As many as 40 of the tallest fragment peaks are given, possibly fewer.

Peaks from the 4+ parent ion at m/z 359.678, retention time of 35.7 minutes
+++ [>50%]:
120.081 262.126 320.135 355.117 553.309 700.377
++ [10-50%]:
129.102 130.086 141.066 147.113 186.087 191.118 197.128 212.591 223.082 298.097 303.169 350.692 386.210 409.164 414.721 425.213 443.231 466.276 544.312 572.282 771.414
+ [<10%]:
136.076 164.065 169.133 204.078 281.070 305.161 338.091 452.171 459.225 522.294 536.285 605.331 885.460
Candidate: C(+57.02)HGPVGGAFSYRK
Match confidence: 99%
Also possible: none found
PTMs: carbamidomethylation on C1 | Share of listed intensity explained: 64% | Cleavages seen: 10 of 12 | Taxon: Trichoplusia ni | Order taken from the database: C1-H2, Y11-R12
Ion assignments: y1 +K at 147.113, y3 +YR at 466.276, y4 +S at 553.309, y5 +F at 700.377, y5²⁺ at 350.692, y6 +A at 771.414, y6²⁺ at 386.210, y7²⁺ +G at 414.721, y8 +G at 885.460, y8²⁺ at 443.231, b2 +C(+57.02)H at 298.097, b3 +G at 355.117, b4 +P at 452.171, y1-H2O at 129.102, y1-NH3 at 130.086, y4-NH3 at 536.285, PV-CO internal at 169.133, GGA internal at 186.087, PV internal at 197.128, Imm-F at 120.081, Imm-Y at 136.076

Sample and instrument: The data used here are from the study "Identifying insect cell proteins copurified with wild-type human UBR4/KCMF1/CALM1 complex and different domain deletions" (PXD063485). Sampled organism(s): Trichoplusia ni. The digesting enzyme was trypsin. The fragmentation method was HCD, and the measurements were made on Orbitrap Exploris 480.